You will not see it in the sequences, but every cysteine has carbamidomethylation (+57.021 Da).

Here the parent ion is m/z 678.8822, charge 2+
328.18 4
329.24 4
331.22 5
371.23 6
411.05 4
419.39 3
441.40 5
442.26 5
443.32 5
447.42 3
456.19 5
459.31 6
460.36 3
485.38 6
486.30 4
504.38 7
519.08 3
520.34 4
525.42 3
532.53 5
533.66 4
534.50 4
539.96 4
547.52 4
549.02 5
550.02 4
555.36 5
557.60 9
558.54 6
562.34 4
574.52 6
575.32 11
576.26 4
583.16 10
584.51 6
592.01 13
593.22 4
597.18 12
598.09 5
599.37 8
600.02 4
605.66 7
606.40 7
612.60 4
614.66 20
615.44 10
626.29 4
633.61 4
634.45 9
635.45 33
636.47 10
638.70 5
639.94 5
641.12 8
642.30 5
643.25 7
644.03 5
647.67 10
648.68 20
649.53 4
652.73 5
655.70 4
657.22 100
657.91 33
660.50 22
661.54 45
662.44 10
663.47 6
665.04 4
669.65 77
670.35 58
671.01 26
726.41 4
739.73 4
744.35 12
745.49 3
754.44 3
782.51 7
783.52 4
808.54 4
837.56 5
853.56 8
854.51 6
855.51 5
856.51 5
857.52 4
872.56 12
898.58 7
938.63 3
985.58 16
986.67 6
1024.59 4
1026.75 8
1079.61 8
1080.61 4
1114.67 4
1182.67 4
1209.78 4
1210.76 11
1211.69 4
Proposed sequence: [+43.0058]-MRKPIIAGNWK (moderate, 65%); alternatively another sequence or form (very low, 35%)
Neutral mass: 1355.750 Da
Fragment assignments: 331.22: b2 | 447.42: y3 | 459.31: b3 | 504.38: y4 | 575.32: y5 | 576.26: y5 13C | 592.01: y10(2+) | 670.35: p-H2O(2+) | 782.51: b6 | 853.56: b7 | 898.58: y8 | 1024.59: b9 | 1026.75: y9 | 1210.76: b10 | 1211.69: b10 13C

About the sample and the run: Material from Bacillus subtilis subsp. subtilis str. 168 was analysed. The sample: strain: 168 trp+; material: cells; extract: Lys-C digest; method: LTQ Orbitrap Elite, CID. Ions fragmented via CID. Fragment masses are of low resolution, good to about 0.5 m/z.